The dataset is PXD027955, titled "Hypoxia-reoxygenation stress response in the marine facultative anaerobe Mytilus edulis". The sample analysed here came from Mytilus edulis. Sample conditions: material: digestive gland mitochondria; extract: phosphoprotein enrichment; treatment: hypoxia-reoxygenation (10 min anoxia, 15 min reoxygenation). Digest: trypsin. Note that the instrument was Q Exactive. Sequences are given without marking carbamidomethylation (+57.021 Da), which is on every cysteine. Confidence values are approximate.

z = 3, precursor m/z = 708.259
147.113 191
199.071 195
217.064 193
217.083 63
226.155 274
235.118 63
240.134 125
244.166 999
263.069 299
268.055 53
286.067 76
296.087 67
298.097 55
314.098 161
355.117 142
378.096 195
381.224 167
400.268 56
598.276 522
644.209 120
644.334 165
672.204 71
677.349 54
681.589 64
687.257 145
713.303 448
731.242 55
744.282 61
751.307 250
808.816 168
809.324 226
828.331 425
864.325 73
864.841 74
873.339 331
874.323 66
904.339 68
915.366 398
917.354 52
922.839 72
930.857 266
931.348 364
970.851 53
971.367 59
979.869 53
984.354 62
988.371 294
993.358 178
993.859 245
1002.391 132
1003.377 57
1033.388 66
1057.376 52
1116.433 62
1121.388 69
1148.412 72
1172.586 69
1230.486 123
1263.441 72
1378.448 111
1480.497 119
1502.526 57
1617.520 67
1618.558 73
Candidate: M[Oxidation]DDEDDRNNSSDDGCHPK (confident, 99%)
Mods: oxidation on M1
Elemental formula: C78H119N27O39S2
Calculated monoisotopic mass: 2121.7600 Da
Bonds covered: 15 of 17
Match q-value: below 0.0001
Protein match: Apextrin C-terminal domain-containing protein (MEDL_28642, A0A8S3S184)
Taxon: Mytilus edulis
Order not shown by the fragments: D6-R7, G14-C15
Ions assigned:
244.166 y2
598.276 y5
713.303 y6
828.331 y7
915.366 y8
873.339 y15^2
263.069 b2
988.371 y17^2
226.155 y2-18
930.857 y16^2
751.307 y13^2
809.324 y14^2 M+1
199.071 b2-64
378.096 b3
147.113 y1
808.816 y14^2
381.224 y3
314.098 b3-64
355.117 int(GCH)
1002.391 y9
1230.486 y11
1121.388 b9
235.118 int(HP)
1116.433 y10
298.097 int(CH)
1057.376 b9-64